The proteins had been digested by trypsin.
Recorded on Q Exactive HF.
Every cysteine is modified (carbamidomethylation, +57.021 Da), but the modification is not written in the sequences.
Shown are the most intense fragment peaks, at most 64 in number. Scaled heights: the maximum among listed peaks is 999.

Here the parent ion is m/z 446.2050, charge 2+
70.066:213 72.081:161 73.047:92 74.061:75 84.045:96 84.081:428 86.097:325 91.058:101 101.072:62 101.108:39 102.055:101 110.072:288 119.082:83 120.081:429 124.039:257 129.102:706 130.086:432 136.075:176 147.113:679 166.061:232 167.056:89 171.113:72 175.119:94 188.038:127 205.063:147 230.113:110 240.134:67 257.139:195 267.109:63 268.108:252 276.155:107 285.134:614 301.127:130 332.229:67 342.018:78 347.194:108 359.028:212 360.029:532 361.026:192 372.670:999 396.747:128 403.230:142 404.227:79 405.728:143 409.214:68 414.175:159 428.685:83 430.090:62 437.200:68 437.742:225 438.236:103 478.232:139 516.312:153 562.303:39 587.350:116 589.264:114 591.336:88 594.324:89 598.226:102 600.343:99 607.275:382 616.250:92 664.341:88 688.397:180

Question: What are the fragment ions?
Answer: y(1) +K at 147.113; y(2) +E at 276.155; y(3) +A at 347.194; y(4) +M at 478.232; y(5) +E at 607.275; y(6)(2+) +H at 372.670; b(2) +FH at 285.134; b(3) +E at 414.175; b(5) +MA at 616.250; y(1)-H2O at 129.102; y(1)-NH3 at 130.086; y(5)-H2O at 589.264; a(2) at 257.139; prec-H2O(2+) at 437.200; Imm-E-H2O at 84.045; Imm-K-NH3 at 84.081; Imm-K at 101.108; Imm-E at 102.055; Imm-H at 110.072; Imm-F at 120.081

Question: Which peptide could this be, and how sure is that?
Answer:
  FHEMAEK	very high
Likely interfering peptide: GM[+15.9949]TALGAQK [z=2] - b(2) at 205.063; y(4) at 403.230; y(5) at 516.312; y(6) at 587.350; y(7) at 688.397